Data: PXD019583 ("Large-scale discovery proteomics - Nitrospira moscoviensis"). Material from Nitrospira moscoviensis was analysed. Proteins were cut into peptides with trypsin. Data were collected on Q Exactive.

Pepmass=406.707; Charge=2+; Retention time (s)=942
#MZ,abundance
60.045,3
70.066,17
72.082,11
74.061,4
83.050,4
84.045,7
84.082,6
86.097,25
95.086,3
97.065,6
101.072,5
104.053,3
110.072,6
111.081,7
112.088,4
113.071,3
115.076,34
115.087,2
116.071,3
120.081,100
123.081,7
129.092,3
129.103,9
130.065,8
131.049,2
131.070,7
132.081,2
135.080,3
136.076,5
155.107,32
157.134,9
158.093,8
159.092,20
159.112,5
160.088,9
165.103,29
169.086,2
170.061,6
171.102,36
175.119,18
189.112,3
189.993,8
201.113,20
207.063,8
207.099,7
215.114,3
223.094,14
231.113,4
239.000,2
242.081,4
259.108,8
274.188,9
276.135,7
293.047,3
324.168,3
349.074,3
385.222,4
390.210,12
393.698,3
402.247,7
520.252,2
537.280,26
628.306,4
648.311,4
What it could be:
1) FQFGTGR (confidence 0.95)
Molecular formula: C37H53N11O10
Calculated mass: 811.3977 Da
Explained intensity: 33%
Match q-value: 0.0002
From protein: Large ribosomal subunit protein uL29 (rpmC, A0A0K2GAK8)
Organism: Nitrospira moscoviensis
Order not fixed by the main ion series: F1-Q2, G4-G6
Matched peaks:
  74.061 imm T
  84.045 imm Q-17
  101.072 imm Q
  112.088 imm R-17
  120.081 imm F
  158.093 y1-17
  175.119 y1
  215.114 y2-17
  259.108 b2-17
  276.135 b2
  324.168 y6-18^2
  390.210 y4
  520.252 y5-17
  537.280 y5
  648.311 y6-17